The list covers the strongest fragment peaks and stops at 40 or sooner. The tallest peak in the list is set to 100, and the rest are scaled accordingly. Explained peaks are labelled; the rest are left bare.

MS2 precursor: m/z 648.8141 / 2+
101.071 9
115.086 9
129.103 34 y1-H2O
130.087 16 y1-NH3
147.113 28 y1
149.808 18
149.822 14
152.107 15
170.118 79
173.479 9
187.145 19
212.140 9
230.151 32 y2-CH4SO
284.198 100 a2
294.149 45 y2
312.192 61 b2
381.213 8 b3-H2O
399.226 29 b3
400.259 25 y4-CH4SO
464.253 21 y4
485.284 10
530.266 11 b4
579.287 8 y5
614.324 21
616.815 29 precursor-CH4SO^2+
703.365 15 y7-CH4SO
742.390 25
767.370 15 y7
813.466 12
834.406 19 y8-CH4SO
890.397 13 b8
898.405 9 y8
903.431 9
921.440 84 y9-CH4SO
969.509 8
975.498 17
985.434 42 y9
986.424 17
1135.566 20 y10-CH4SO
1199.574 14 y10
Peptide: PK(hib)SMSTDGLM(ox)K
Probability: 90%
Alternatives: none close
Formula: C53H93N13O20S2 | Error: +2.7 ppm | Share of listed intensity explained: 69% | Bond coverage: 9 of 10 | Neutral mass: 1295.614 Da

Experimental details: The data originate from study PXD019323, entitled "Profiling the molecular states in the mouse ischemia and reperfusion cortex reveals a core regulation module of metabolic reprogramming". The sample was obtained from Mus musculus. Brain tissue lysed in 8 M urea, reduced, alkylated, trypsin digested; lactylpeptides enriched with pan anti-lactyllysine antibody beads; nanoLC (EASY-nLC 1000, 15 cm C18) on Q Exactive Plus, DDA top 12. For digestion, trypsin was used. MS/MS on Q Exactive Plus, fragmentation by HCD.